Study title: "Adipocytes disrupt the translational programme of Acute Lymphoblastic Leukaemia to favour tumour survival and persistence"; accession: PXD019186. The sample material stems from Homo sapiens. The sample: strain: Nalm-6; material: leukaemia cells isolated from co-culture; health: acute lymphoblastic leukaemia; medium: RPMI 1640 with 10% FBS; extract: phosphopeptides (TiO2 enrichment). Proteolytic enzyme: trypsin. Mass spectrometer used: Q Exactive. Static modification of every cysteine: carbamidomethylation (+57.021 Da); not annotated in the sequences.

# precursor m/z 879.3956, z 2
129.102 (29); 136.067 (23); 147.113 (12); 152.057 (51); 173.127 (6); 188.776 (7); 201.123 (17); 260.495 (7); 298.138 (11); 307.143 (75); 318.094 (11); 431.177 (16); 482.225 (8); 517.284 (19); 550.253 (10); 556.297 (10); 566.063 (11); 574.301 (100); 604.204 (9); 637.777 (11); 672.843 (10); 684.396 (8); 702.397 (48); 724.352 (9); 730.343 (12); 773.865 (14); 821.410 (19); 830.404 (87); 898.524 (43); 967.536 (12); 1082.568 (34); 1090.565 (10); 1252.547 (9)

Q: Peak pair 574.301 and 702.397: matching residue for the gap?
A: The spacing of 128.096 matches lysine (K), whose residue mass is 128.095.

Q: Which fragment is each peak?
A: 574.30 y5, 830.40 prec-H3PO4++, 307.14 y2, 702.40 y6, 898.52 y8, 1082.57 y10-H3PO4, 129.10 y1-H2O, 517.28 y4, 201.12 b2, 431.18 b4, 773.87 y14-H3PO4++, 730.34 y13-H3PO4++, 967.54 y9-H3PO4, 147.11 y1, 298.14 b3-H2O, 318.09 int SDD, 173.13 a2

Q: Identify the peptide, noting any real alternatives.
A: LSDDFDS(+79.97)PVKGPLCK
Conf.: firm

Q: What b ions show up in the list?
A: b2 and b4.

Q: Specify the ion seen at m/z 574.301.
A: It is y5 at m/z 574.301: the last 5 residues (GPLCK), charge 1+.

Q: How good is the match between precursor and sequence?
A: Expected m/z 879.3944; deviation +1.3 ppm.

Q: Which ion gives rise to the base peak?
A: That's y5 at m/z 574.301, in other words the last 5 residues (GPLCK), charge 1+.